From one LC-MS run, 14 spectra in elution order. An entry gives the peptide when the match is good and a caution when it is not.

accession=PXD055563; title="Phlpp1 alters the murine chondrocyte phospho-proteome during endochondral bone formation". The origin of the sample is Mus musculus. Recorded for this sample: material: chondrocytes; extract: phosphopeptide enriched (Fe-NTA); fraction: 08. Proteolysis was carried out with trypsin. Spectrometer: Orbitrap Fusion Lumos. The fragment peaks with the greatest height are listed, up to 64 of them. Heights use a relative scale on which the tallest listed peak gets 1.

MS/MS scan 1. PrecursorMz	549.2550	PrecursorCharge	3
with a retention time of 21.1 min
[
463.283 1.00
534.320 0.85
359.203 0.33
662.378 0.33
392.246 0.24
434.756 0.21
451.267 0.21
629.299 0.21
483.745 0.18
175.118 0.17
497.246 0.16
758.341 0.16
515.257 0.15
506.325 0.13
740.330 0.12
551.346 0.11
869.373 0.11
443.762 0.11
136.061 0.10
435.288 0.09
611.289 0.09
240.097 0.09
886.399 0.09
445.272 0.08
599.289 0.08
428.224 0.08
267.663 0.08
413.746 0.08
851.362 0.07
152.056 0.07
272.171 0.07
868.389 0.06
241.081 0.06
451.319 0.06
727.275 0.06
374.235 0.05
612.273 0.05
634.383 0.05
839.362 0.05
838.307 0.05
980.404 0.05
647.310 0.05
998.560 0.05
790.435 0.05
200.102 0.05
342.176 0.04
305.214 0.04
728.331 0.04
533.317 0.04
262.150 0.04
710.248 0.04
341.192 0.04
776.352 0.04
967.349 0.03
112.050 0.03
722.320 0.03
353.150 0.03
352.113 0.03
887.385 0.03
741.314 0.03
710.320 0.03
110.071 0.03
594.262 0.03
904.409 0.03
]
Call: [TMTpro]-SAAQQENSS[Phospho]PSR, 95%
Intensity explained: 60%
Organism: Mus musculus
Matched peaks: 175.118 y1; 200.102 int. AQ; 262.150 y2; 305.214 cleaved tag; 341.192 y3-H2O; 342.176 y3-NH3; 359.203 y3; 392.246 b1; 428.224 y4-H3PO4; 435.288 a2; 445.272 b2-H2O; 463.283 b2; 506.325 a3; 515.257 y5-H3PO4; 534.320 b3; 629.299 y6-H3PO4; 634.383 a4; 662.378 b4; 710.248 y6-NH3; 727.275 y6; 758.341 y7-H3PO4; 790.435 b5; 838.307 y7-H2O; 886.399 y8-H3PO4; 967.349 y8-NH3

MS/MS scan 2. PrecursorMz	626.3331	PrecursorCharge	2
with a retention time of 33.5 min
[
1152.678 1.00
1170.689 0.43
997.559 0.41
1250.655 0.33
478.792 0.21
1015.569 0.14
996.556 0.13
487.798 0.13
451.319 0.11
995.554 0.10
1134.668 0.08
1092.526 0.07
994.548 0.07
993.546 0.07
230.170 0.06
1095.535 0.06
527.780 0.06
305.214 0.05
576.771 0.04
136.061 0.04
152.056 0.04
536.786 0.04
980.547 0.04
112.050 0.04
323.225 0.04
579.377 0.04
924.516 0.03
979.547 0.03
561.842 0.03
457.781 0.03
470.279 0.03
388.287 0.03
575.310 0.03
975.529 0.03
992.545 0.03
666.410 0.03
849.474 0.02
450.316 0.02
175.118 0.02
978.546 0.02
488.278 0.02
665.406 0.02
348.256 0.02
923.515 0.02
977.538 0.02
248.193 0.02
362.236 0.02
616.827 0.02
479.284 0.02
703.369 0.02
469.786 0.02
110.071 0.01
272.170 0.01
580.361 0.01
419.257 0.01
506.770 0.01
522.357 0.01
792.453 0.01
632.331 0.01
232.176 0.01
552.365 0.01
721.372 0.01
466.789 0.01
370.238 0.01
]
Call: [TMTpro]-GGS[Phospho]SGAK[TMTpro], 85%
Intensity explained: 8%
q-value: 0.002
Organism: Mus musculus
Matched peaks: 305.214 cleaved tag; 362.236 b1; 419.257 b2; 451.319 y1; 488.278 b3-H3PO4; 522.357 y2; 575.310 b4-H3PO4; 579.377 y3; 632.331 b5-H3PO4; 666.410 y4; 703.369 b6-H3PO4; 792.453 y6-H3PO4

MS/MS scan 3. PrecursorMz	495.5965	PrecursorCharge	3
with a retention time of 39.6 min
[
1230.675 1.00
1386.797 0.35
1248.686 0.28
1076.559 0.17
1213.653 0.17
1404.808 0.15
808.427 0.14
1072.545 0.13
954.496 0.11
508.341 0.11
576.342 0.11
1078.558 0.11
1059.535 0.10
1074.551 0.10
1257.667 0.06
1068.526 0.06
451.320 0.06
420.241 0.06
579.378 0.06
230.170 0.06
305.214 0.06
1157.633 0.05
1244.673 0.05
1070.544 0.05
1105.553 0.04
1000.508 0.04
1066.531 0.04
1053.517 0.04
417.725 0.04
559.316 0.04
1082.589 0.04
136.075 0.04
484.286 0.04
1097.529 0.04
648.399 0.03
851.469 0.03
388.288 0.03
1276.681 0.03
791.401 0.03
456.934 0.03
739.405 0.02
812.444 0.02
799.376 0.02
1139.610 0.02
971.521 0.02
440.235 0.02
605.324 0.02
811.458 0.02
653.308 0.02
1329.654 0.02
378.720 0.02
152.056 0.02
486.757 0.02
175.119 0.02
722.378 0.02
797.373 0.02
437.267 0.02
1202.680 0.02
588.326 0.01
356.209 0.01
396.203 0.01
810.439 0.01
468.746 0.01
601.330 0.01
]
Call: [TMTpro]-DRYS[Phospho]AGK[TMTpro], 99%
Intensity explained: 18%
Organism: Mus musculus
Matched peaks: 136.075 imm(Y); 305.214 cleaved tag; 420.241 b1; 440.235 b5-H3PO4(2+); 451.320 y1; 468.746 b6-H3PO4(2+); 484.286 y6-H3PO4(2+); 508.341 y2; 559.316 b2-NH3; 576.342 b2; 579.378 y3; 648.399 y4-H3PO4; 722.378 b3-NH3; 739.405 b3; 808.427 b4-H3PO4; 811.458 y5-H3PO4

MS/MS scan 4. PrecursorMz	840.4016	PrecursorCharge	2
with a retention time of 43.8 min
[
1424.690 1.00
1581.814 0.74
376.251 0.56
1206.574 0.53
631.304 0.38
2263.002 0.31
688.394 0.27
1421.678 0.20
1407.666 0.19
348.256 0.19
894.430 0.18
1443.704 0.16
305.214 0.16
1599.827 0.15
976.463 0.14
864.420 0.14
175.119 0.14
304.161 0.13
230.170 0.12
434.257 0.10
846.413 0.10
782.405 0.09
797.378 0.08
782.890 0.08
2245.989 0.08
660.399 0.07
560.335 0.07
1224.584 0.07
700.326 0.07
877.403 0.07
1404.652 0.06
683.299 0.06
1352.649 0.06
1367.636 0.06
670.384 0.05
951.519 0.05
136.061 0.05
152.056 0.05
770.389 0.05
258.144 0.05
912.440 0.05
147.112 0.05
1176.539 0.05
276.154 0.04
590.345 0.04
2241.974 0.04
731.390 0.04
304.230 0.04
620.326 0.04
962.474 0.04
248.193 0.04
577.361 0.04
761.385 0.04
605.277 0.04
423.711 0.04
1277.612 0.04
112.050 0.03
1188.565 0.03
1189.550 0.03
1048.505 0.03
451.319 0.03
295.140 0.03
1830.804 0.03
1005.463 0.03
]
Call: [TMTpro]-APSQPPS[Phospho]PTEER, 99%
Intensity explained: 36%
Organism: Mus musculus
Matched peaks: 175.119 y1; 304.161 y2; 305.214 cleaved tag; 348.256 a1; 376.251 b1; 560.335 b3; 631.304 y5; 660.399 a4; 670.384 b4-H2O; 688.394 b4; 700.326 y6-H3PO4; 797.378 y7-H3PO4; 894.430 y8-H3PO4; 951.519 b7-H3PO4; 1206.574 y11-H3PO4

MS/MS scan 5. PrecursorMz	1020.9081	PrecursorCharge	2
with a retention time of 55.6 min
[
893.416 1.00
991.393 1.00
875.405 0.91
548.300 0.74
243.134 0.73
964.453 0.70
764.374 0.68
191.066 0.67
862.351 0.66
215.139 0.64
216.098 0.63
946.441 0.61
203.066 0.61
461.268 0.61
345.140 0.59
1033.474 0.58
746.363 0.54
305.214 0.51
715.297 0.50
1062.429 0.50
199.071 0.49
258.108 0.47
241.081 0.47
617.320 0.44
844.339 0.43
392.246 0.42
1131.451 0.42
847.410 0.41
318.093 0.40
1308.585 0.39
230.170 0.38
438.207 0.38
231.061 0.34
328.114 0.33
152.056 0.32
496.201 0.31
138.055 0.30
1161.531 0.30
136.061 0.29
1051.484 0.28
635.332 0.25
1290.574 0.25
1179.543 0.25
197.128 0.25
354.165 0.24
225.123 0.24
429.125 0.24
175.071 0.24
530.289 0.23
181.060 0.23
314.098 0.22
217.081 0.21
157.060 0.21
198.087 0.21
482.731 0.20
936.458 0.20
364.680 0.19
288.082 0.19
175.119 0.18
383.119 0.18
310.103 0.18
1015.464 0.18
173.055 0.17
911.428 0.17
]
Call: [TMTpro]-SS[Phospho]SSEEASQELESDDG, 80% or [TMTpro]-SSS[Phospho]SEEASQELESDDG, 15%
Organism: Mus musculus
Matched peaks for the leading candidate: 173.055 y2-H2O; 191.066 y2; 288.082 y3-H2O; 305.214 cleaved tag; 318.093 int. SDD; 345.140 int. SQE; 392.246 b1; 461.268 b2-H3PO4; 548.300 b3-H3PO4; 635.332 b4-H3PO4; 715.297 b4-H2O; 764.374 b5-H3PO4; 844.339 b5-H2O; 862.351 b5; 893.416 b6-H3PO4; 964.453 b7-H3PO4; 991.393 b6; 1051.484 b8-H3PO4; 1062.429 b7; 1131.451 b8-H2O; 1179.543 b9-H3PO4; 1308.585 b10-H3PO4

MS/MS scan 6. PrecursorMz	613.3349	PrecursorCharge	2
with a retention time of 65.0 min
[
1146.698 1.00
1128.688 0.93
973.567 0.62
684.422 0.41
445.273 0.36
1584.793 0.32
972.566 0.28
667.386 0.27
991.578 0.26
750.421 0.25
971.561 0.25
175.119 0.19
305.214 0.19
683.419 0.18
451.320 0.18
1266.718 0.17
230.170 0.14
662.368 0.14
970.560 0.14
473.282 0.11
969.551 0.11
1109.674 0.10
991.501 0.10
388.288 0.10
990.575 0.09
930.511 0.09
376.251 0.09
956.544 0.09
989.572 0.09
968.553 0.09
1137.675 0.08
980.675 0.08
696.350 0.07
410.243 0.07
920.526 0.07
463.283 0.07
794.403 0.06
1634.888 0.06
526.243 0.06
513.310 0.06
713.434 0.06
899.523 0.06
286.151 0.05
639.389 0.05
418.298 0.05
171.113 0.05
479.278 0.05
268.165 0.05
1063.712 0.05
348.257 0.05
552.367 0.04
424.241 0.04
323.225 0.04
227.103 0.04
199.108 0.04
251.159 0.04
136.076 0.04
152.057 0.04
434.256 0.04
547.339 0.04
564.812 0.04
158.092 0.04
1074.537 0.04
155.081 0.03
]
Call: [TMTpro]-AS[Phospho]PLGLQR, 90%
Intensity explained: 14%
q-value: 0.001
Organism: Mus musculus
Matched peaks: 158.092 y1-NH3; 175.119 y1; 286.151 y2-NH3; 305.214 cleaved tag; 348.257 a1; 376.251 b1; 445.273 b2-H3PO4; 473.282 y4; 683.419 y6

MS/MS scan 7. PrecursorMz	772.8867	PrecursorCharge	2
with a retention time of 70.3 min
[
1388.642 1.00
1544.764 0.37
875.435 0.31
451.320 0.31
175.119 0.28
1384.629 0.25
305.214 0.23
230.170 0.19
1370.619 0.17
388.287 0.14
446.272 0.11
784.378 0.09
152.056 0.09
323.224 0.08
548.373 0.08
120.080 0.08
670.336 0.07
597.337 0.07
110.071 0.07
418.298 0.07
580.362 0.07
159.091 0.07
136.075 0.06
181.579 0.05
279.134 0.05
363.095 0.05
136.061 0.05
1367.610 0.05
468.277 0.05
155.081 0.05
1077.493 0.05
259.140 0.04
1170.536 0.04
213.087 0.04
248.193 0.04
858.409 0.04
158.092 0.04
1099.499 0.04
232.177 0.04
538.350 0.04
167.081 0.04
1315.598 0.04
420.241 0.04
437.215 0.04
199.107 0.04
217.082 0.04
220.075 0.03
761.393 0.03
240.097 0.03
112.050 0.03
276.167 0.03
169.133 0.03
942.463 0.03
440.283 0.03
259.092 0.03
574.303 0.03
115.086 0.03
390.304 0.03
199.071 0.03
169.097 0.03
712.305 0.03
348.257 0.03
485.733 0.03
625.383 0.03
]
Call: [TMTpro]-YSDNWEAVTR, 99%
Intensity explained: 34%
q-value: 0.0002
Organism: Mus musculus
Matched peaks: 136.075 imm(Y); 158.092 y1-NH3; 159.091 imm(W); 175.119 y1; 259.140 y2-NH3; 276.167 y2; 305.214 cleaved tag; 440.283 a1; 446.272 y4; 468.277 b1; 670.336 b3; 761.393 y6; 784.378 b4; 858.409 y7-NH3; 875.435 y7; 1077.493 y9; 1099.499 b6; 1170.536 b7; 1544.764 p

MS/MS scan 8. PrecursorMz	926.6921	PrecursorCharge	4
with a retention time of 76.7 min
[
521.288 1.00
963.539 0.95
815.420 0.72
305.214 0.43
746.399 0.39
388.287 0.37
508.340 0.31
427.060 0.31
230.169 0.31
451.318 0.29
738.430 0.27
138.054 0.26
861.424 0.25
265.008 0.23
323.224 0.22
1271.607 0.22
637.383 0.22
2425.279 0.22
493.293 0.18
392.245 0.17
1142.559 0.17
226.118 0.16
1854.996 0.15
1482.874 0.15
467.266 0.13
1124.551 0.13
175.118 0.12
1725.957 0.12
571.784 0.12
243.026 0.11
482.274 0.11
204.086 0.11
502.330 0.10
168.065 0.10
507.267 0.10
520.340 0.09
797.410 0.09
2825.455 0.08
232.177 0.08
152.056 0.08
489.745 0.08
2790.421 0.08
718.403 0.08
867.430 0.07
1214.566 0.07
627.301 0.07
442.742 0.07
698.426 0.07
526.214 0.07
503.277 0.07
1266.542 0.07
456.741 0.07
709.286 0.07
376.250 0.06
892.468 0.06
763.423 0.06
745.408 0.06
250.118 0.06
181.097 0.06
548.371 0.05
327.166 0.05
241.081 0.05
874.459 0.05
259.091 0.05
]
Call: [TMTpro]-SEPQS[Phospho]PTEELS[Phospho]EAENESK[TMTpro]PQTEGK[TMTpro], 98%
Intensity explained: 59%
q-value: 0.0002
Organism: Mus musculus
Matched peaks: 226.118 int. PQ; 241.081 int. EE-H2O; 259.091 int. EE; 305.214 cleaved tag; 327.166 int. PQT; 392.245 b1; 451.318 y1; 482.274 y6(2+); 493.293 a2; 502.330 int. SK[TMTpro]-H2O; 503.277 b2-H2O; 508.340 y2; 520.340 int. SK[TMTpro]; 521.288 b2; 637.383 y3; 698.426 y7(2+); 718.403 a4; 738.430 y4; 746.399 b4; 763.423 int. NESK[TMTpro]; 815.420 b5-H3PO4; 963.539 y6; 1142.559 b8-H3PO4; 1271.607 b9-H3PO4; 1482.874 y8; 1725.957 y10; 1854.996 y11

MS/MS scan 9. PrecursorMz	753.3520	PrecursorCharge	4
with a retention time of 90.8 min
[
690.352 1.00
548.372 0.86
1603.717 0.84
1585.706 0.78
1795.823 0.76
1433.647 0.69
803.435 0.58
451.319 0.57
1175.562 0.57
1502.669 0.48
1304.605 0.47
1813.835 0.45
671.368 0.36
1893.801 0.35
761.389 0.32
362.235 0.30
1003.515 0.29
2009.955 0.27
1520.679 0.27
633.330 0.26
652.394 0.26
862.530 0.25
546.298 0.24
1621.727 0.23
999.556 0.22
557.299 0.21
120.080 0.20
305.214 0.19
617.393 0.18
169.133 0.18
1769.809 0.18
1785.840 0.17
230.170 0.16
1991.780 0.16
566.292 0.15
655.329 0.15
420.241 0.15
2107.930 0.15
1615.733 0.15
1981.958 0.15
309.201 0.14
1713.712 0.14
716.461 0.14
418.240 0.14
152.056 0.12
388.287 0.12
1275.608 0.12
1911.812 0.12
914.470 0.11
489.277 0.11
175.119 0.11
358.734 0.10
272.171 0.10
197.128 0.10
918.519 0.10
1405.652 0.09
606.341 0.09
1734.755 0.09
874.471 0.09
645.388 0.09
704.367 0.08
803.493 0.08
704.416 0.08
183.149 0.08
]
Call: [TMTpro]-DHFGLEGDEESTMLEDSVS[Phospho]PK[TMTpro], 99%
Intensity explained: 44%
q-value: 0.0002
Organism: Mus musculus
Matched peaks: 120.080 imm(F); 305.214 cleaved tag; 309.201 y3-H3PO4(2+); 358.734 y4-H3PO4(2+); 420.241 b1; 451.319 y1; 548.372 y2; 557.299 b2; 617.393 y3-H3PO4; 704.367 b3; 716.461 y4-H3PO4; 761.389 b4; 803.493 y5-H3PO4; 874.471 b5; 918.519 y6-H3PO4; 1003.515 b6; 1175.562 b8; 1304.605 b9; 1405.652 a10; 1433.647 b10; 1502.669 b11-H2O; 1520.679 b11; 1603.717 b12-H2O; 1621.727 b12; 1734.755 b13-H2O

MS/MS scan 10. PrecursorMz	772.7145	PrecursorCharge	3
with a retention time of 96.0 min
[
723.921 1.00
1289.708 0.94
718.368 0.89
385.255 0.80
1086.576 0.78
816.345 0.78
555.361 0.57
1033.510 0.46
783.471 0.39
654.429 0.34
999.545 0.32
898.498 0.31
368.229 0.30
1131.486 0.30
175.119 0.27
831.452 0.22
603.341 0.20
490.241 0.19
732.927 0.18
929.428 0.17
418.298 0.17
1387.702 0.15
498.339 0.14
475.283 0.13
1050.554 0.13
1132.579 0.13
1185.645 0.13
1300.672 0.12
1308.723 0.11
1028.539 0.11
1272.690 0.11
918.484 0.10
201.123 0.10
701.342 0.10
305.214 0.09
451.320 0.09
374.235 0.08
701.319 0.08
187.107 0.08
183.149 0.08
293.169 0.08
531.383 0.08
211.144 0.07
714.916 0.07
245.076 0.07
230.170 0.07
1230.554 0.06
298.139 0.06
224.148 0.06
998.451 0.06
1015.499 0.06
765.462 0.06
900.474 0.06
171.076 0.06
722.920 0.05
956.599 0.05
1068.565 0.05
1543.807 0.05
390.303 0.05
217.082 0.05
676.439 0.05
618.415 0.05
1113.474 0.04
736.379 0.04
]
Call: [TMTpro]-S[Phospho]TQDLSDVSTDEVGIPLR, 80% or [TMTpro]-ST[Phospho]QDLSDVSTDEVGIPLR, 20%
Organism: Mus musculus
Matched peaks for the leading candidate: 175.119 y1; 183.149 int. IP-CO; 187.107 int. VS; 201.123 int. LS; 211.144 int. IP; 217.082 int. TD; 245.076 int. DE; 305.214 cleaved tag; 368.229 y3-NH3; 385.255 y3; 475.283 b2-H3PO4; 498.339 y4; 555.361 y5; 603.341 b3-H3PO4; 654.429 y6; 701.319 b3; 718.368 b4-H3PO4; 765.462 y7-H2O; 783.471 y7; 816.345 b4; 831.452 b5-H3PO4; 898.498 y8; 918.484 b6-H3PO4; 929.428 b5; 998.451 b6-H2O; 999.545 y9; 1033.510 b7-H3PO4; 1068.565 y10-H2O; 1086.576 y10; 1113.474 b7-H2O; 1131.486 b7; 1132.579 b8-H3PO4; 1185.645 y11; 1230.554 b8; 1300.672 y12; 1387.702 y13

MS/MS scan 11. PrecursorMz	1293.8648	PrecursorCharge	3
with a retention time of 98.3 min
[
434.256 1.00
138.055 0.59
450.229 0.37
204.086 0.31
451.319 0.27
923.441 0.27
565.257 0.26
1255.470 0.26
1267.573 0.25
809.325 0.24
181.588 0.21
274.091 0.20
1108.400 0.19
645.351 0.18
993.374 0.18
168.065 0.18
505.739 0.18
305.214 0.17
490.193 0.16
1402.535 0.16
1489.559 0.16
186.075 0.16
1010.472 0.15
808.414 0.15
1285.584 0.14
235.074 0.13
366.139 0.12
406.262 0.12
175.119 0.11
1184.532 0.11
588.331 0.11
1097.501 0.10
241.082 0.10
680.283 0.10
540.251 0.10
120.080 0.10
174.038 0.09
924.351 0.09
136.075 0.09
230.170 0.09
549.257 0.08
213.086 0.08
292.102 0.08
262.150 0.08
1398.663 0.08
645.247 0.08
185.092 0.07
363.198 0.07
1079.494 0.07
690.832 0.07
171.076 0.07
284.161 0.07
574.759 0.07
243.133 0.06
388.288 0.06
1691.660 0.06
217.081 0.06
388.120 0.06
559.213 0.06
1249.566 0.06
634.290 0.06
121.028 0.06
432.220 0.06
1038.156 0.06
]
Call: [TMTpro]-EPGGYDSSSTLM[Oxidation]SSELETTSFFDS[Phospho]DEDDSTSR, 99%
Intensity explained: 62%
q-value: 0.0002
Organism: Mus musculus
Matched peaks: 120.080 imm(F); 136.075 imm(Y); 175.119 y1; 217.081 int. SE; 235.074 int. M[Oxidation]S; 243.133 int. EL; 262.150 y2; 305.214 cleaved tag; 363.198 y3; 406.262 a1; 432.220 y4-H2O; 434.256 b1; 450.229 y4; 490.193 int. PGGYD; 565.257 y5; 588.331 b3; 645.351 b4; 680.283 y6; 808.414 b5; 809.325 y7; 923.441 b6; 924.351 y8; 993.374 y9-H3PO4; 1010.472 b7; 1079.494 b8-H2O; 1097.501 b8; 1108.400 y10-H3PO4; 1184.532 b9; 1255.470 y11-H3PO4; 1267.573 b10-H2O; 1285.584 b10; 1398.663 b11; 1402.535 y12-H3PO4; 1489.559 y13-H3PO4; 1691.660 y15-H3PO4

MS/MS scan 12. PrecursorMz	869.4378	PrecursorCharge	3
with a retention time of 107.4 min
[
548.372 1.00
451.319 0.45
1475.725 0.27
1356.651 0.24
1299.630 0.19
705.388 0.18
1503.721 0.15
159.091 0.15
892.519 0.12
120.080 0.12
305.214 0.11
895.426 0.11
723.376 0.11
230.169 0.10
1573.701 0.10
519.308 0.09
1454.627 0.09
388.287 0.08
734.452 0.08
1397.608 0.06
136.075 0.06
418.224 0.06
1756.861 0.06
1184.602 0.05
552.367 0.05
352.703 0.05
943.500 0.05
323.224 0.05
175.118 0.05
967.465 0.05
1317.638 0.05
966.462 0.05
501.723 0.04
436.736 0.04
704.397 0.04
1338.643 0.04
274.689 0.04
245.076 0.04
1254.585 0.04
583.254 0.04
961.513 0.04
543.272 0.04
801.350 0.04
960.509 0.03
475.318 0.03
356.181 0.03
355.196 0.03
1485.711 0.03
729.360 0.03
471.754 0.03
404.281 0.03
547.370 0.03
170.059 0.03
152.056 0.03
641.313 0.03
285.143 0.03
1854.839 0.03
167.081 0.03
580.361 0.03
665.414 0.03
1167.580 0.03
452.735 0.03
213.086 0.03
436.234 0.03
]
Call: [TMTpro]-RSSS[Phospho]MSYVDGFIGTWPK[TMTpro], 55% or [TMTpro]-RSS[Phospho]SMSYVDGFIGTWPK[TMTpro], 25% or [TMTpro]-RS[Phospho]SSMSYVDGFIGTWPK[TMTpro], 20%
Organism: Mus musculus
Matched peaks for the leading candidate: 120.080 imm(F); 136.075 imm(Y); 159.091 imm(W); 274.689 y2(2+); 305.214 cleaved tag; 352.703 b4-H3PO4(2+); 418.224 b5-H3PO4(2+); 451.319 y1; 501.723 b6-H2O(2+); 543.272 b7-H3PO4(2+); 548.372 y2; 583.254 b7-H2O(2+); 704.397 b4-H3PO4; 734.452 y3; 801.350 b11(2+); 892.519 y5; 1184.602 b8-H3PO4; 1299.630 b9-H3PO4; 1356.651 b10-H3PO4; 1397.608 b9; 1454.627 b10; 1503.721 b11-H3PO4; 1854.839 b14-H2O

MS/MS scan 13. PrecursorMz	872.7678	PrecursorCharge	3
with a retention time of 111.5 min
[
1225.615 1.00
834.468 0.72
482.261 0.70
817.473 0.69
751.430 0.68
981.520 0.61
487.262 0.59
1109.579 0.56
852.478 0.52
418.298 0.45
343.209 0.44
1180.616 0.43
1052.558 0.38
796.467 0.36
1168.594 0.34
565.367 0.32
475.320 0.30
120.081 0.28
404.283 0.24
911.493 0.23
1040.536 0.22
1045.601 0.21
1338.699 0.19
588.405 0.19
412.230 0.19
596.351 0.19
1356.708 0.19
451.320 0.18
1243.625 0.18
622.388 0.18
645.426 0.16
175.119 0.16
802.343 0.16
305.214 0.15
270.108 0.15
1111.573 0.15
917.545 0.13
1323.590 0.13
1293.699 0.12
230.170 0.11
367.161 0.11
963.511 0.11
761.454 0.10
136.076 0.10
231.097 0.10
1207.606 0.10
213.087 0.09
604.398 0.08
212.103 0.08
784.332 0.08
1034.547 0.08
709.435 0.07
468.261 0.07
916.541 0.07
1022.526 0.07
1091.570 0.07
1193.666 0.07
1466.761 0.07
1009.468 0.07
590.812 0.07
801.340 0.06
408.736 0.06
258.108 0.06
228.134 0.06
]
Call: [TMTpro]-IFGETEAGALGGAEDSLLAS[Phospho]PAR, 99%
Intensity explained: 65%
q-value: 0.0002
Organism: Mus musculus
Matched peaks: 120.081 imm(F); 175.119 y1; 213.087 int. ET-H2O; 228.134 int. LGG; 231.097 int. ET; 258.108 int. EAG; 305.214 cleaved tag; 343.209 y3; 412.230 y4-H3PO4; 418.298 b1; 565.367 b2; 596.351 y6-H3PO4; 622.388 b3; 709.435 y7-H3PO4; 751.430 b4; 796.467 y8-H3PO4; 834.468 b5-H2O; 852.478 b5; 911.493 y9-H3PO4; 963.511 b6-H2O; 981.520 b6; 1009.468 y9; 1034.547 b7-H2O; 1040.536 y10-H3PO4; 1052.558 b7; 1091.570 b8-H2O; 1109.579 b8; 1111.573 y11-H3PO4; 1168.594 y12-H3PO4; 1180.616 b9; 1225.615 y13-H3PO4; 1293.699 b10; 1323.590 y13; 1338.699 y14-H3PO4; 1466.761 y16-H3PO4

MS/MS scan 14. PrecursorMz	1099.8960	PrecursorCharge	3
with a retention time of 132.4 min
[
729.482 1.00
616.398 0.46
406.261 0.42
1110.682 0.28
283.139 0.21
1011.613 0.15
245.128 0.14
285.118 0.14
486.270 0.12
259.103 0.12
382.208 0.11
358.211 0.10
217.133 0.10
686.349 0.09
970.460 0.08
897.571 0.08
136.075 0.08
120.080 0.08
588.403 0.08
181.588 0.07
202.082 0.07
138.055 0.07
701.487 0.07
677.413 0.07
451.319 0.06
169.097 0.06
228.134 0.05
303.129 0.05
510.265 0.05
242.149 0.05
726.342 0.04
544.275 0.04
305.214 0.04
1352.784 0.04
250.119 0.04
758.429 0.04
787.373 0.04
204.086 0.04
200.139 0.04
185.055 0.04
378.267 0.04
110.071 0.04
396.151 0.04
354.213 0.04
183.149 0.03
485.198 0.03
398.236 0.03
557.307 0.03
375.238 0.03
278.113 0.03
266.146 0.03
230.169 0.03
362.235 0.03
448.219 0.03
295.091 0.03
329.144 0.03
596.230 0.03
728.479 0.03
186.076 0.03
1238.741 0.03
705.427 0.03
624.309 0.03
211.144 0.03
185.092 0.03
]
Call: [TMTpro]-TPILPANVQNYGLNIIGEPFLQAETS[Phospho]N, 75% or [TMTpro]-TPILPANVQNYGLNIIGEPFLQAET[Phospho]SN, 15%
Organism: Mus musculus
Matched peaks for the leading candidate: 120.080 imm(F); 136.075 imm(Y); 169.097 int. PA; 183.149 int. PI-CO; 200.139 int. VQ-CO; 202.082 y2-H3PO4; 211.144 int. PI; 217.133 int. PF-CO; 228.134 int. VQ; 242.149 int. LQ; 245.128 int. PF; 250.119 int. NY-CO; 278.113 int. NY; 283.139 int. PAN; 303.129 y3-H3PO4; 305.214 cleaved tag; 329.144 int. QAE; 358.211 int. PFL; 378.267 a1; 382.208 int. PANV; 398.236 int. GLNI; 406.261 b1; 448.219 int. NYGL; 486.270 int. PFLQ; 510.265 int. PANVQ; 557.307 int. PFLQA; 588.403 a3; 616.398 b3; 624.309 int. PANVQN; 686.349 int. PFLQAE; 701.487 a4; 729.482 b4; 897.571 b6; 1011.613 b7; 1110.682 b8; 1238.741 b9; 1352.784 b10